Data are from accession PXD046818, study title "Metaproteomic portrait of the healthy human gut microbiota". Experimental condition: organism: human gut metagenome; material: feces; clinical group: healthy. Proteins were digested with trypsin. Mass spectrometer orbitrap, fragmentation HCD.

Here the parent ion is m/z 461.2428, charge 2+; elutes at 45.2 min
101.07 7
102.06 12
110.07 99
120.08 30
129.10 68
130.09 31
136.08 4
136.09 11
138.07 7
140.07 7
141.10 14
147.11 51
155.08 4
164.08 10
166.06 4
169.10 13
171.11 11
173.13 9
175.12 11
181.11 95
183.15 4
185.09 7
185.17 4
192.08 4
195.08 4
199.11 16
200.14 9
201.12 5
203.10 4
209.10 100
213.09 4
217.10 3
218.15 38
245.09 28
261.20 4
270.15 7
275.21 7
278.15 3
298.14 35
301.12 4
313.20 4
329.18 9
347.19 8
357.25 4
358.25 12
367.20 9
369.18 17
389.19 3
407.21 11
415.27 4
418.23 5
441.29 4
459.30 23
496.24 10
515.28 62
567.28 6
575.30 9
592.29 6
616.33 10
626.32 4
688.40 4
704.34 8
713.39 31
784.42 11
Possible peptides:
#1 HAPTPAEAK: secure
Precursor mass error: -0.6 ppm; Bonds covered: 8 of 8; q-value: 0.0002; Precursor neutral mass: 920.471 Da; Residues whose order the peaks leave open: none
Peak labels:
| m/z | ion |
|---|---|
| 102.06 | E immonium |
| 110.07 | H immonium |
| 129.10 | y1-H2O |
| 130.09 | y1-NH3 |
| 141.10 | internal AP-CO |
| 147.11 | y1 |
| 169.10 | internal AP |
| 171.11 | internal PT-CO |
| 181.11 | a2 |
| 199.11 | internal PT |
| 200.14 | y2-H2O |
| 201.12 | y2-NH3 |
| 209.10 | b2 |
| 218.15 | y2 |
| 270.15 | internal APT |
| 298.14 | internal PAE |
| 329.18 | y3-H2O |
| 347.19 | y3 |
| 367.20 | internal APTP |
| 369.18 | internal PAEA |
| 389.19 | b4-H2O |
| 407.21 | b4 |
| 418.23 | y4 |
| 496.24 | internal PTPAE |
| 515.28 | y5 |
| 567.28 | internal PTPAEA |
| 575.30 | b6 |
| 616.33 | y6 |
| 704.34 | b7 |
| 713.39 | y7 |
| 784.42 | y8 |